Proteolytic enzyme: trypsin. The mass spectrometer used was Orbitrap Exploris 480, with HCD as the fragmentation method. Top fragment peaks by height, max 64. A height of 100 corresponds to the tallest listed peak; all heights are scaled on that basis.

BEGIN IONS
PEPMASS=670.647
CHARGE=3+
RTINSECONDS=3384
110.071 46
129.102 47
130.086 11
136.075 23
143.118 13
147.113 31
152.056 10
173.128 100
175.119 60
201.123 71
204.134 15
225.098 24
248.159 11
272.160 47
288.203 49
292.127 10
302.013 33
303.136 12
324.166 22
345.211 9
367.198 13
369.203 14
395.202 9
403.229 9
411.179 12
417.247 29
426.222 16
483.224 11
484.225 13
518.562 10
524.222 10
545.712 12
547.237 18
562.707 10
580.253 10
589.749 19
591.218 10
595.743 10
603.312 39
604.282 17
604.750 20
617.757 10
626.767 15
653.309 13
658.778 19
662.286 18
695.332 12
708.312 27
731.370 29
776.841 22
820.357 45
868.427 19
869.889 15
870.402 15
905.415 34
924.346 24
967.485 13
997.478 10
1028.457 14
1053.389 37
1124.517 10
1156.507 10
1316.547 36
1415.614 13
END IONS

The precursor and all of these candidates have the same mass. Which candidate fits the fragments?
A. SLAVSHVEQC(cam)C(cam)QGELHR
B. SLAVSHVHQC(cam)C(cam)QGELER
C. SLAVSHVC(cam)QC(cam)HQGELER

SLAVSHVC(cam)QC(cam)HQGELER, listed as C. Ion matches (b and y): 11 for A, 14 for B and 17 for C.

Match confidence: 99%
Ion assignments:
H immonium	110.071
a2	173.128
y1	175.119
b2	201.123
int(SH)	225.098
b3	272.160
int(VSH)	324.166
int(AVSH)	395.202
y3	417.247
b9-NH3^2+	483.224
y5	603.312
y10^2+	658.778
y11^2+	708.312
y6	731.370
y12^2+	776.841
y13^2+	820.357
y7	868.427
y14^2+	869.889
y15^2+	905.415
y8	1028.457
y9	1156.507
y10	1316.547
y11	1415.614